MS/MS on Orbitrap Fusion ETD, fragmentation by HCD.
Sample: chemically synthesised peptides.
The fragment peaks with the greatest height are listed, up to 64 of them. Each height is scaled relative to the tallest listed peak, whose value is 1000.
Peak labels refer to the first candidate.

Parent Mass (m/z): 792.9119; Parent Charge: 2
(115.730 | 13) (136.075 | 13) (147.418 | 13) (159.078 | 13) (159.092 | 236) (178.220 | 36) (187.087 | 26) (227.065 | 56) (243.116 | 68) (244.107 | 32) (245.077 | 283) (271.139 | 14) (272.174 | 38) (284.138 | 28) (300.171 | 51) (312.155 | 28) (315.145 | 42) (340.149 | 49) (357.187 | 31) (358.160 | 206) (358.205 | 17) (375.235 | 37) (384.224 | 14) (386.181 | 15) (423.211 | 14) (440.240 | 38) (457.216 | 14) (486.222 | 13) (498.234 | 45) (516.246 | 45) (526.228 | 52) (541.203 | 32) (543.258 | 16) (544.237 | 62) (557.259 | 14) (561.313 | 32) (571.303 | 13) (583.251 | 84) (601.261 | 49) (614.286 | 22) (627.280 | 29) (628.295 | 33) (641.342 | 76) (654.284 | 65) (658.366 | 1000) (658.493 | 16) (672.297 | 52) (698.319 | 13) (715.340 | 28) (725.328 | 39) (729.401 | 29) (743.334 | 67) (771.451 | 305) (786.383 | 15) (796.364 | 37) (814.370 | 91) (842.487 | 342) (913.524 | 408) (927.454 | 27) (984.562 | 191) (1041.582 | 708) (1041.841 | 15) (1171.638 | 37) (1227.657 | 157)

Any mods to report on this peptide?
None to report.

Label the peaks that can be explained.
375.235 -> y3 +RSL; 561.313 -> y4 +W; 658.366 -> y5 +P; 771.451 -> y6 +L; 842.487 -> y7 +A; 913.524 -> y8 +A; 984.562 -> y9 +A; 1041.582 -> y10 +G; 1227.657 -> y11 +W; 245.077 -> b2 +ED; 358.160 -> b3 +L; 544.237 -> b4 +W; 601.261 -> b5 +G; 672.297 -> b6 +A; 743.334 -> b7 +A; 814.370 -> b8 +A; 927.454 -> b9 +L; 358.205 -> y3-NH3; 641.342 -> y5-NH3; 227.065 -> b2-H2O; 340.149 -> b3-H2O; 526.228 -> b4-H2O; 583.251 -> b5-H2O; 654.284 -> b6-H2O; 725.328 -> b7-H2O; 796.364 -> b8-H2O; 516.246 -> a4; 715.340 -> a7; 786.383 -> a8; 244.107 -> internal-WG; 271.139 -> internal-GAAA; 272.174 -> internal-LW-CO; 284.138 -> internal-PW; 300.171 -> internal-LW; 315.145 -> internal-WGA; 357.187 -> internal-LWG; 386.181 -> internal-WGAA; 440.240 -> internal-PWR; 159.092 -> W immonium

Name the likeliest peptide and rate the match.
EDLWGAAALPWRSL
Confidence: 0.99
Alternatives: none found